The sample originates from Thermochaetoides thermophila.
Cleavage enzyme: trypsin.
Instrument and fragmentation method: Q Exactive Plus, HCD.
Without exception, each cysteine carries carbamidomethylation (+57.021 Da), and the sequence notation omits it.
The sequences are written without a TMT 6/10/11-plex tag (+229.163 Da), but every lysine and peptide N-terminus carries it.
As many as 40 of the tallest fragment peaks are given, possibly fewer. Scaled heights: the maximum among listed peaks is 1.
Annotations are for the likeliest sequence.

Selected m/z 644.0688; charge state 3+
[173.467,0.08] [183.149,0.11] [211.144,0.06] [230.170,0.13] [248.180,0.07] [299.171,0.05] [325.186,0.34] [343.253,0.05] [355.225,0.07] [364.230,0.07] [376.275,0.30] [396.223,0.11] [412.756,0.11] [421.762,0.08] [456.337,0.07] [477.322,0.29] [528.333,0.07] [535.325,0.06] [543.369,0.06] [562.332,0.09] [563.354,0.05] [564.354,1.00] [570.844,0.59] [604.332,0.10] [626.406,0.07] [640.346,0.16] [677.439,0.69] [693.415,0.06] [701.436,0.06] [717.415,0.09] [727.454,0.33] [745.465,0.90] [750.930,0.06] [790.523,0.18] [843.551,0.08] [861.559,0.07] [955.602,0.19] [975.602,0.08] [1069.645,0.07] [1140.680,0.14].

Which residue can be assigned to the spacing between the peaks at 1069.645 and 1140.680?
gap=71.035; residue=alanine (A); residue mass=71.037

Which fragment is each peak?
376.275: y1 +K, 477.322: y2 +T, 564.354: y3 +S, 677.439: y4 +I, 790.523: y5 +L, 861.559: y6 +A, 975.602: y7 +N, 343.253: b1 +I, 456.337: b2 +I, 543.369: b3 +S, 745.465: b5 +TT, 955.602: b7 +PI, 1069.645: b8 +N, 1140.680: b9 +A, 843.551: y6-18, 626.406: b4-18, 727.454: b5-18, 183.149: int. PI-28, 211.144: int. PI, 299.171: int. INA, 325.186: int. PIN, 396.223: int. PINA, 230.170: cleaved tag

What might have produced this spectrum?
1) IISTTPINALISTK: confident

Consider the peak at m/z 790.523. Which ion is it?
For m/z 790.523, the assignment is y5: the last 5 residues (LISTK), charge 1+.

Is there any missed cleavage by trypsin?
Zero.

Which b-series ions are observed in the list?
b1, b2, b3, b5, b7, b8 and b9.

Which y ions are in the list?
y1, y2, y3, y4, y5, y6 and y7.